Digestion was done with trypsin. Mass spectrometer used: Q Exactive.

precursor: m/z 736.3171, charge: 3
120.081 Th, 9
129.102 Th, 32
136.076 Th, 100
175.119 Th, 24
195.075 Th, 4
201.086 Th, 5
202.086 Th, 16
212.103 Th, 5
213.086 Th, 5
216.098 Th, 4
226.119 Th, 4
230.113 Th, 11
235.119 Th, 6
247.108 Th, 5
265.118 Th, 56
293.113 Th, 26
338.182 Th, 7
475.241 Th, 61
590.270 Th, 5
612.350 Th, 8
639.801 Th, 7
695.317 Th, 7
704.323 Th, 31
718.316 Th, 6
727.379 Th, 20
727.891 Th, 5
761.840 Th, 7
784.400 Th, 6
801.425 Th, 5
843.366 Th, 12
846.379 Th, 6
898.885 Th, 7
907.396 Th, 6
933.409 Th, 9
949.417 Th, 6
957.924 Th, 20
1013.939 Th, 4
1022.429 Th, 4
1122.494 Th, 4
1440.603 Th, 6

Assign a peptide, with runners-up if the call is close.
YETQYDERFEQQDHYR
P(correct): 0.99

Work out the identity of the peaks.
120.081  imm(F)
136.076  imm(Y)
175.119  y1
212.103  int(TQ-H2O)
230.113  int(TQ)
265.118  a2
293.113  b2
338.182  y2
475.241  y3
590.270  y4
639.801  y9 2+
695.317  y10-H2O 2+
704.323  y10 2+
761.840  y11 2+
843.366  y12 2+
846.379  y6
898.885  y13-NH3 2+
907.396  y13 2+
957.924  y14 2+
1122.494  y8

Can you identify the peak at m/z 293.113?
m/z 293.113 is b2: the first 2 residues (YE), charge 1+.

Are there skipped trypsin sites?
Cleavage did not occur after R8; the total is 1.